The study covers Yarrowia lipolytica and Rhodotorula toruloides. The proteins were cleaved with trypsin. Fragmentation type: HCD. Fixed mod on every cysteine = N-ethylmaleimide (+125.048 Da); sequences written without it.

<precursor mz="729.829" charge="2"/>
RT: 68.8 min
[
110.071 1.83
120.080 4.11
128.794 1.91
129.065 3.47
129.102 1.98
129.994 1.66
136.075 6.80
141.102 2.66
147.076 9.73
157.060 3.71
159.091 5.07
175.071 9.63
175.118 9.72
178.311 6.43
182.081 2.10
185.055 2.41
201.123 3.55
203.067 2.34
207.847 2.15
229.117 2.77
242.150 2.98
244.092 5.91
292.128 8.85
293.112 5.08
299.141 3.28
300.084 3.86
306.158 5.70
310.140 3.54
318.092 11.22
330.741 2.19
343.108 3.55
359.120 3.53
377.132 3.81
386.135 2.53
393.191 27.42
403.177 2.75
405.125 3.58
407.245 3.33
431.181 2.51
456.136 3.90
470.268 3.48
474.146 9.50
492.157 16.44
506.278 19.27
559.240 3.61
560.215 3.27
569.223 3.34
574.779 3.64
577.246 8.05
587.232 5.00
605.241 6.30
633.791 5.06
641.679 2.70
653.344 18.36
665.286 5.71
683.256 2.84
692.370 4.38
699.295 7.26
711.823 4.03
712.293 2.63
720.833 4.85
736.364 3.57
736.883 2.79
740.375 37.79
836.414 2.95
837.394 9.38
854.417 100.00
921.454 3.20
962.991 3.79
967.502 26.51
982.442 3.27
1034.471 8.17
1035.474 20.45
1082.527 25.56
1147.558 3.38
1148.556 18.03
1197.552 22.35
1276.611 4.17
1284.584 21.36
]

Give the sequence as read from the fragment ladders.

Neutral precursor mass: 1457.643 Da, from m/z 729.829 at charge 2+.

y series, read from the C-terminus, starting from water plus a proton (19.018):
y1 175.118: +156.100 = R
y2 306.158: +131.040 = M
y3 393.191: +87.033 = S
y4 506.278: +113.087 = L/I
y5 653.344: +147.066 = F
y6 740.375: +87.031 = S
y7 854.417: +114.042 = N
y8 967.502: +113.085 = L/I
y9 1082.527: +115.025 = D
y10 1197.552: +115.025 = D
y11 1284.584: +87.032 = S
End of the y ladder to MH+: 174.07 = maybe S + S

b ions, from the N-terminus, starting at a proton (1.007):
b2 175.071: +174.064 = maybe S + S
b4 377.132: +202.061 = a mass that would fit A + M, or D + S
b5 492.157: +115.025 = D
b6 605.241: +113.084 = L/I

Reading, N- to C-terminus: <gap 174.064>SDDLNSFLSMR (unresolved stretches are given as masses). L is written for L/I.

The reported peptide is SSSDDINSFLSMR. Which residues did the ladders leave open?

174.064: SS, 174.064 by calculation
Peptide mass: 1457.646 Da (calculated).

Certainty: 99%
Peak annotations: 175.118 y1 | 306.158 y2 | 393.191 y3 | 506.278 y4 | 653.344 y5 | 740.375 y6 | 854.417 y7 | 967.502 y8 | 1082.527 y9 | 1197.552 y10 | 1284.584 y11 | 175.071 b2 | 377.132 b4 | 492.157 b5 | 605.241 b6 | 836.414 y7-H2O | 837.394 y7-NH3 | 633.791 y11-H2O++ | 157.060 b2-H2O | 244.092 b3-H2O | 359.120 b4-H2O | 474.146 b5-H2O | 587.232 b6-H2O | 147.076 a2 | 577.246 a6 | 185.055 internal-SD-H2O | 201.123 internal-LS | 203.067 internal-SD | 229.117 internal-DI | 300.084 internal-SDD-H2O | 318.092 internal-SDD | 405.125 internal-SSDD | 120.080 Imm-F